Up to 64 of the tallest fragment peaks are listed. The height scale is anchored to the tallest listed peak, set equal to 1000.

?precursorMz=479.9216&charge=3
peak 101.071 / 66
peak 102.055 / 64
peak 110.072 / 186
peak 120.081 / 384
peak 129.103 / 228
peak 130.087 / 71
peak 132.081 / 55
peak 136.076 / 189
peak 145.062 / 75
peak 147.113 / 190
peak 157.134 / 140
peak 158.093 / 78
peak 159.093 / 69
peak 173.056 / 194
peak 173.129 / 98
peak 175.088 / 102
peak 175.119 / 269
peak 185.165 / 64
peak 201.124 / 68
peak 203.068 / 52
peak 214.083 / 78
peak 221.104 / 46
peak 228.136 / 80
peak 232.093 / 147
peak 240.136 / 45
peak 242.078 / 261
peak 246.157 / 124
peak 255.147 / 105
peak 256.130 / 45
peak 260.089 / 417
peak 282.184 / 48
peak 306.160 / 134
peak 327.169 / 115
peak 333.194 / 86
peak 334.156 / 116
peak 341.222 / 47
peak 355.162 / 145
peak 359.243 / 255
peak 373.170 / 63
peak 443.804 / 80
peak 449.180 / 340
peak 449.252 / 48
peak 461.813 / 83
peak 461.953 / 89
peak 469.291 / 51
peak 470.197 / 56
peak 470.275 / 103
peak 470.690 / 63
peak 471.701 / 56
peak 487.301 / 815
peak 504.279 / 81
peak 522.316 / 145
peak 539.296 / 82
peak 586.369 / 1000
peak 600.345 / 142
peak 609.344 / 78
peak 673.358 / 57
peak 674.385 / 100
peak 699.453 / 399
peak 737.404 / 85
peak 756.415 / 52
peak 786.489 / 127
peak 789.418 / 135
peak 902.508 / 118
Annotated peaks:
- y1 +R, 175.12
- y4 +ELS, 504.28
- y6 +GI, 674.39
- y7 +D, 789.42
- y8 +L, 902.51
- b3 +AGV, 228.14
- y1-NH3, 158.09
- y5-NH3, 600.35
- a2, 101.07
- E immonium, 102.06
- H immonium, 110.07
Best match: AGVNGHLDGIELSR (0.85)
PTMs: none
Molecular formula: C60H100N20O21
Precursor error: +4.0 ppm
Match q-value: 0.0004
Protein's organism: Saccharomyces cerevisiae
Precursor neutral mass: 1436.743 Da
Peptide ends: one end was not made by the enzyme
Residues the ladder does not order: A1-V3, N4-H6, G9-I10, E11-S13

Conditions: The sample material stems from Saccharomyces cerevisiae. The study screens AMPylated (and phosphorylated) proteins in yeast mitochondria from wild-type cells and cells lacking the SelO-family AMPylase Fmp40. Percoll-purified mitochondria from both strains were analysed label-free, alongside Trx3-myc pull-downs from both backgrounds. A role for Atp16 serine 29 modification in ATP synthase coupling was then tested with point mutants. The peptides result from digestion with trypsin. Fragmentation method: HCD.